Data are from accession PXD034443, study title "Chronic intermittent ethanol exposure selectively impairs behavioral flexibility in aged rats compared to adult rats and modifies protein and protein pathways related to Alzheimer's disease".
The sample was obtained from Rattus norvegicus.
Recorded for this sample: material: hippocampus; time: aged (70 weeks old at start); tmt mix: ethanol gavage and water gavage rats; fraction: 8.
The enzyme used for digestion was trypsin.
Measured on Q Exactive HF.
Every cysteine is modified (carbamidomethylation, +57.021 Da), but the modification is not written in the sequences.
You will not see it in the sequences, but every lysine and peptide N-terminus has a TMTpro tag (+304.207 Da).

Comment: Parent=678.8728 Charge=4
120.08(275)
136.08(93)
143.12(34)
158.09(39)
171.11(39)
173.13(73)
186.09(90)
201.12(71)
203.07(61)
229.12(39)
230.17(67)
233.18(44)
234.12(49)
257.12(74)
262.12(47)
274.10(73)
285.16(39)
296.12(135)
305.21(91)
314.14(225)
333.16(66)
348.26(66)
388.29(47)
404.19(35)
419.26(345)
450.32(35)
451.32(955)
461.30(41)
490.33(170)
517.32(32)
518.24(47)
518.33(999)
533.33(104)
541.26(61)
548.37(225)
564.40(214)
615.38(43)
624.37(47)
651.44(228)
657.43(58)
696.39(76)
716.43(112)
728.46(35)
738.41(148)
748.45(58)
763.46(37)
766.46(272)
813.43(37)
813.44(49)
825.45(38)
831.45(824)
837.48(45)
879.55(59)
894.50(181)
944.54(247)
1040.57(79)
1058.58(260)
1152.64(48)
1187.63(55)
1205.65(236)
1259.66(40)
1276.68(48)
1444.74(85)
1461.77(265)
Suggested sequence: NVPTDINFANAVSDALDSLK
Conf.: 99%
Elemental formula: C107[13C]14H196N26[15N]4O39; Monoisotopic mass: 2711.4627 Da; Precursor error: -0.2 ppm; Matched intensity: 83%; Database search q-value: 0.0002; Protein match: Glycerophosphocholine cholinephosphodiesterase ENPP6 (Enpp6, B0BND0); Precursor neutral mass: 2711.462 Da; Order not fixed by the main ion series: N10-A11, S13-A15
Fragment assignments: b2 at 518.33; y1 at 451.32; b5 at 831.45; b1 at 419.26; immonium F at 120.08; y4 at 766.46; b11 at 1461.77; b7 at 1058.58; b6 at 944.54; b8 at 1205.65; y3 at 651.44; int. PTD at 314.14; y2 at 564.40; a2 at 490.33; int. PTD-H2O at 296.12; b4 at 716.43; intact tag at 305.21; int. AN at 186.09; b11-NH3 at 1444.74; b7-H2O at 1040.57; int. ANA at 257.12; int. SDA at 274.10; int. SL-CO at 173.13; int. SL at 201.12; int. NFA at 333.16; int. SD at 203.07; int. PTDIN at 541.26; y5 at 879.55; y4-H2O at 748.45; b8-H2O at 1187.63; int. NF-CO at 234.12; b5-H2O at 813.44; y8 at 1152.64; b9 at 1276.68; int. NF at 262.12; b3 at 615.38; b9-NH3 at 1259.66; int. NAV at 285.16; int. AV at 171.11; int. DI at 229.12; int. AN-CO at 158.09; int. FANA at 404.19; int. AV-CO at 143.12